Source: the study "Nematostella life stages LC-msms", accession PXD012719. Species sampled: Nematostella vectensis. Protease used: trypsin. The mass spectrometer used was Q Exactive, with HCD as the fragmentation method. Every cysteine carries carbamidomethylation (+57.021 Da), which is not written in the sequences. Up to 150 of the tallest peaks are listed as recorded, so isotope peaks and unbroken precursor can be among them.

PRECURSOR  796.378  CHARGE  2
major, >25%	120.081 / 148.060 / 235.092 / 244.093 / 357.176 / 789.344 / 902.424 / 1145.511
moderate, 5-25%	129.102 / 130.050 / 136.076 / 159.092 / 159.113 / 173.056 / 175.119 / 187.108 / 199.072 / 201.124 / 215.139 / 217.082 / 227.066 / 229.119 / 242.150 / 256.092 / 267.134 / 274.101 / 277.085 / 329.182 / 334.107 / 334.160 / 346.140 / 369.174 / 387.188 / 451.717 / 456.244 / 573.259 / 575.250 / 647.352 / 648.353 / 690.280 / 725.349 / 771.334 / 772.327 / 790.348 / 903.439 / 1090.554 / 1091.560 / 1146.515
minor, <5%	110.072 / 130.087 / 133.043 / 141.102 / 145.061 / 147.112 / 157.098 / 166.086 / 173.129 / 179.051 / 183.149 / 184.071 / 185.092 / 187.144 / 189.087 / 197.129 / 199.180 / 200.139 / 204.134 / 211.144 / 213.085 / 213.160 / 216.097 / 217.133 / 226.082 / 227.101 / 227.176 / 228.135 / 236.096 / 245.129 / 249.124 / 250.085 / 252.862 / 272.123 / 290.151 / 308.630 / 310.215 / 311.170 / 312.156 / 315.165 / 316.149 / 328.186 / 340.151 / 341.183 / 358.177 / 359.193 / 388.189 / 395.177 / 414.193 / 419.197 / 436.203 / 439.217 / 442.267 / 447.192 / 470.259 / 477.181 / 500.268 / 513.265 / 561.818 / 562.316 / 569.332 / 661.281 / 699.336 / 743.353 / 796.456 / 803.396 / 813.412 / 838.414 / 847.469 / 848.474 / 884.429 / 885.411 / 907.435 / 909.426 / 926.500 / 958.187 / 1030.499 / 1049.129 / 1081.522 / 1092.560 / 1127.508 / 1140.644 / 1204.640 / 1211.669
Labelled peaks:
y1 +E	148.06
y2 +S	235.09
y3 +V	334.16
b2 +M(+15.99)E	277.09
b3 +G	334.11
b4 +L	447.19
b5 +Q	575.25
b6 +D	690.28
b7 +V	789.34
b8 +I	902.42
b9 +Q	1030.50
b10 +D	1145.51
y1-18	130.05
y2-18	217.08
y3-18	316.15
b2-64	213.09
b7-64	725.35
b7-18	771.33
b7-17	772.33
b8-17	885.41
b10-64	1081.52
b10-18	1127.51
a4	419.20
DVI internal	328.19
LQD internal	357.18
LQDV internal	456.24
IQDI internal	470.26
y2 13C	236.10
LQD internal 13C	358.18
b7 13C	790.35
b10 13C	1146.52
Assignment: M(+15.99)EGLQDVIQDIVSE
Estimated probability: 99%
Could also be: none
Modifications: oxidation on M1 | Formula: C66H110N16O27S | Calculated mass: 1590.7447 Da | Cleavages seen: 12 of 13 | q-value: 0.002 | Protein: Vitellogenin (NEMVEDRAFT_v1g205229, A7S177) | Residues: 768-781 | Protein's organism: Nematostella vectensis | Observed mass: 1590.741 Da | Peptide ends: one end was not made by the enzyme | Residues the ladder does not order: M1-E2